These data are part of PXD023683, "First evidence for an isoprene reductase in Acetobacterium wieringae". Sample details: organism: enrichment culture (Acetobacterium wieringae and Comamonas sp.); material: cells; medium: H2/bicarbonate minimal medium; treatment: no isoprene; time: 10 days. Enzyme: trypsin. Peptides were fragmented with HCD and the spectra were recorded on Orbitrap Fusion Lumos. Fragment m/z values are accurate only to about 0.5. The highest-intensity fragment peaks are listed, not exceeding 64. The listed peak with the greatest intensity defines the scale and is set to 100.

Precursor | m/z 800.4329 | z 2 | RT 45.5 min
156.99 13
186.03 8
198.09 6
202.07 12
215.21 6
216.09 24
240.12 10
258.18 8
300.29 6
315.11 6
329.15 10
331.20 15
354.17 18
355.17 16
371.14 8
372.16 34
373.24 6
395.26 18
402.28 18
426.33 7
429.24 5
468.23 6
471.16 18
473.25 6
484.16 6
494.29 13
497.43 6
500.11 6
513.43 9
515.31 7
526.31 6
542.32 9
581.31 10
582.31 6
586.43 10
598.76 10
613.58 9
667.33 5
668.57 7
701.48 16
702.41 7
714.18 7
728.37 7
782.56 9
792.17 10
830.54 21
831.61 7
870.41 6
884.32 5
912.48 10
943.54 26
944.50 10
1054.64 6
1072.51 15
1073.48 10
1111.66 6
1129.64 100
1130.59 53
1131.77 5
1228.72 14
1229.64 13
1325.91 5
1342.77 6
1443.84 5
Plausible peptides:
- [+43.0058]-ITNVGELEDALALAK, 0.85
Chemical formula: C69H118N18O25
Monoisotopic mass: 1598.8516 Da
Error: -0.2 ppm
Explained intensity: 61%
Bonds covered: 12 of 14
Residues whose order the peaks leave open: L13-K15
Interpreted peaks:
156.99 13 b1
186.03 8 ?
198.09 6 ?
202.07 12 ?
215.21 6 ?
216.09 24 ?
240.12 10 b2-H2O
258.18 8 b2
300.29 6 ?
315.11 6 ?
329.15 10 ?
331.20 15 y3
354.17 18 b3-H2O
355.17 16 ?
371.14 8 ?
372.16 34 b3
373.24 6 b3 13C
395.26 18 ?
402.28 18 y4
426.33 7 ?
429.24 5 ?
468.23 6 ?
471.16 18 b4
473.25 6 ?
484.16 6 ?
494.29 13 ?
497.43 6 y5-H2O
500.11 6 ?
513.43 9 ?
515.31 7 y5
526.31 6 ?
542.32 9 ?
581.31 10 ?
582.31 6 ?
586.43 10 y6
598.76 10 ?
613.58 9 ?
667.33 5 ?
668.57 7 ?
701.48 16 y7
702.41 7 y7 13C
714.18 7 ?
728.37 7 ?
782.56 9 ?
792.17 10 ?
830.54 21 y8
831.61 7 y8 13C
870.41 6 ?
884.32 5 ?
912.48 10 ?
943.54 26 y9
944.50 10 y9 13C
1054.64 6 y10-H2O
1072.51 15 y10
1073.48 10 y10 13C
1111.66 6 y11-H2O
1129.64 100 y11
1130.59 53 y11 13C
1131.77 5 ?
1228.72 14 y12
1229.64 13 y12 13C
1325.91 5 ?
1342.77 6 y13
1443.84 5 y14